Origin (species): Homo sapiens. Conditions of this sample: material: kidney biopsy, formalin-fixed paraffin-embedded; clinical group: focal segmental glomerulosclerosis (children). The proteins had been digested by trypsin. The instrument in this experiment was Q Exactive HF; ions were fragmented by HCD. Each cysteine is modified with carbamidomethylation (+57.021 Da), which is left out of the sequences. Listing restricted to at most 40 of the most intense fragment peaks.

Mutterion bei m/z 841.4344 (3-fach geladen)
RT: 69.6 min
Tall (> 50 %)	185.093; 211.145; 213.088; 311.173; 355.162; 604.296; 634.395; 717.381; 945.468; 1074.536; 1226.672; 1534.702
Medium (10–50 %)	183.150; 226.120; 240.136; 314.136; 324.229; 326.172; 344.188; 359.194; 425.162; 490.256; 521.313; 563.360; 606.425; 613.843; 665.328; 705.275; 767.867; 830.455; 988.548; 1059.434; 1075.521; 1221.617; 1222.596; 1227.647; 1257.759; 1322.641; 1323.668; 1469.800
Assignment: PLIPAAAPQEPDTFEDIINDVEK (confidence 0.99)
Mods: none; Elemental formula: C113H176N26O39; Bond coverage: 12 of 22; Source protein: Aromatic-L-amino-acid decarboxylase (DDC, P20711); Taxon: Homo sapiens; Neutral mass: 2521.281 Da
Assigned peaks: b7 634.395 | b2 211.145 | int PQE 355.162 | int PD 213.088 | y6 717.381 | int PAAA 311.173 | int PD-CO 185.093 | y9 1074.536 | y5 604.296 | int PQ 226.120 | b10 988.548 | y6 2+ 359.194 | b3 324.229 | int PAA 240.136 | y7 830.455 | b6 563.360 | a2 183.150 | y10 1221.617 | int PDTFED 705.275 | y13 2+ 767.867 | int PDT 314.136 | y11 1322.641 | y4 490.256